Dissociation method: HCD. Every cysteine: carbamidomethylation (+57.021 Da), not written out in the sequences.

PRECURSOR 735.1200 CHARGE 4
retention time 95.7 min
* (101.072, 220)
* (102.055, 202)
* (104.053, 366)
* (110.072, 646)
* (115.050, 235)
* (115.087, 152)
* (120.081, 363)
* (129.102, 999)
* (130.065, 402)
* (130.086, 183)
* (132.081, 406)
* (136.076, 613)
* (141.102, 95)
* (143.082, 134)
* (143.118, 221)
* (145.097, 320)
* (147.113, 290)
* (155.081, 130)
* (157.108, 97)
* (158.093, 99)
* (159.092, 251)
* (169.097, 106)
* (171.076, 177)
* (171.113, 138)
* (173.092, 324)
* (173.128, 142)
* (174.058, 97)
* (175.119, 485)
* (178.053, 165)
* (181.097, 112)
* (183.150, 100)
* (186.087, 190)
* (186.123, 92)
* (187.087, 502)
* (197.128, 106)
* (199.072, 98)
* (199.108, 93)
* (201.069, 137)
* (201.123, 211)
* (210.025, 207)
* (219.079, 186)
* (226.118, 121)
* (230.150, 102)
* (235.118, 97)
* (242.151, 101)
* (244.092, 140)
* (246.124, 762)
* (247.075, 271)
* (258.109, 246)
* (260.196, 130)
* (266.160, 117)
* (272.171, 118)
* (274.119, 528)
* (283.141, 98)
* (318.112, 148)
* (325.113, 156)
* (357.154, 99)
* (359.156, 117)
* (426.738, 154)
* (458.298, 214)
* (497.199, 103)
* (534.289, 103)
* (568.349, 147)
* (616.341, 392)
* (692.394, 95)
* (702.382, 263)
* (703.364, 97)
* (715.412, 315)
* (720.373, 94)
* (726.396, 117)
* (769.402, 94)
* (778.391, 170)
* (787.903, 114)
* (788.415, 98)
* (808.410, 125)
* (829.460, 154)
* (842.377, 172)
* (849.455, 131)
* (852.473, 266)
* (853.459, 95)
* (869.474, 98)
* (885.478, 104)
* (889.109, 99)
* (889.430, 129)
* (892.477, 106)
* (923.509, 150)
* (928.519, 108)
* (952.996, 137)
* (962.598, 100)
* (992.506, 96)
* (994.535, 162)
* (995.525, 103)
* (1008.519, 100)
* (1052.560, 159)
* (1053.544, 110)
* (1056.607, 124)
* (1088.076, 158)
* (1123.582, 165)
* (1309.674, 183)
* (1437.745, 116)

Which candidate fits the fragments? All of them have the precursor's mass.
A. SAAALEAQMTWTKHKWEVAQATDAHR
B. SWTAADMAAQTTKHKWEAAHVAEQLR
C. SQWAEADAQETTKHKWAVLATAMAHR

Choose B, SWTAADMAAQTTKHKWEAAHVAEQLR. The matched b and y ions number 1 for A, 16 for B and 1 for C.

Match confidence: 99%
Fragment assignments:
| m/z | ion |
|---|---|
| 175.119 | y(1) |
| 616.341 | y(5) |
| 715.412 | y(6) |
| 852.473 | y(7) |
| 426.738 | y(7)^2 |
| 923.509 | y(8) |
| 994.535 | y(9) |
| 1123.582 | y(10) |
| 1309.674 | y(11) |
| 1437.745 | y(12) |
| 787.903 | y(13)^2 |
| 952.996 | y(16)^2 |
| 1052.560 | y(18)^2 |
| 1088.076 | y(19)^2 |
| 769.402 | y(20)^3 |
| 274.119 | b(2) |
| 157.108 | y(1)-18 |
| 158.093 | y(1)-17 |
| 1008.519 | y(17)-17^2 |
| 357.154 | b(3)-18 |
| 246.124 | a(2) |
| 258.109 | internal AAD |
| 318.112 | internal ADM |
| 359.156 | internal TAAD |
| 101.072 | imm. Q |
| 102.055 | imm. E |
| 104.053 | imm. M |
| 110.072 | imm. H |
| 159.092 | imm. W |